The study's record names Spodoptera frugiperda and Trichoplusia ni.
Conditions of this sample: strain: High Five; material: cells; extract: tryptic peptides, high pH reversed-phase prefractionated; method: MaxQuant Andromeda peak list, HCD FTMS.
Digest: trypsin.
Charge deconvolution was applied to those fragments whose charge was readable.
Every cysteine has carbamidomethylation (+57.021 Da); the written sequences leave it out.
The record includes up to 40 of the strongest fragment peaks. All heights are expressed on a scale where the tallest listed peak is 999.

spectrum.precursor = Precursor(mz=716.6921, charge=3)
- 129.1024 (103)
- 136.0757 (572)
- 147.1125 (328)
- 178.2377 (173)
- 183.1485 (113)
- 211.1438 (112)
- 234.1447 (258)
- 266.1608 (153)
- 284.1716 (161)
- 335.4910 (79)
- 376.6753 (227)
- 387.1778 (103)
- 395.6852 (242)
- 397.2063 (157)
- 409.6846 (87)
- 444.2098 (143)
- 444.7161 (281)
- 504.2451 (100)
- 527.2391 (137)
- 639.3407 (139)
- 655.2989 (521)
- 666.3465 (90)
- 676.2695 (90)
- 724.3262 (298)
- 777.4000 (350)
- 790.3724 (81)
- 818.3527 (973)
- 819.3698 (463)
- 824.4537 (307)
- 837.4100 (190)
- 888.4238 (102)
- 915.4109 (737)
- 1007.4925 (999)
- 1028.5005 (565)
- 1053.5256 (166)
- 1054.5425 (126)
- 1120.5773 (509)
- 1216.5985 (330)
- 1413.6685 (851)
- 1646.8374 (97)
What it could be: {"GGQHFQYPILTEDQHIHK": "confident"}
Mods: none; Calculated monoisotopic mass: 2147.0548 Da; Error: -0.2 ppm; Explained intensity: 60%; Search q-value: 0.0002; Neutral mass: 2147.054 Da; Residues the ladder does not order: G1-F5, T11-E12, D13-I16
Peak identities:
- 129.1024 (103) (y1-18)
- 136.0757 (572) (immonium Y)
- 147.1125 (328) (y1)
- 178.2377 (173) (?)
- 183.1485 (113) (internal PI-28)
- 211.1438 (112) (internal PI)
- 234.1447 (258) (?)
- 266.1608 (153) (y2-18)
- 284.1716 (161) (y2)
- 335.4910 (79) (?)
- 376.6753 (227) (?)
- 387.1778 (103) (?)
- 395.6852 (242) (?)
- 397.2063 (157) (?)
- 409.6846 (87) (b7^2+)
- 444.2098 (143) (?)
- 444.7161 (281) (y7-18^2+)
- 504.2451 (100) (y8^2+)
- 527.2391 (137) (b5)
- 639.3407 (139) (?)
- 655.2989 (521) (b6)
- 666.3465 (90) (?)
- 676.2695 (90) (?)
- 724.3262 (298) (?)
- 777.4000 (350) (y6)
- 790.3724 (81) (?)
- 818.3527 (973) (b7)
- 819.3698 (463) (?)
- 824.4537 (307) (?)
- 837.4100 (190) (?)
- 888.4238 (102) (y7-18)
- 915.4109 (737) (b8)
- 1007.4925 (999) (y8)
- 1028.5005 (565) (b9)
- 1053.5256 (166) (?)
- 1054.5425 (126) (?)
- 1120.5773 (509) (y9)
- 1216.5985 (330) (?)
- 1413.6685 (851) (?)
- 1646.8374 (97) (?)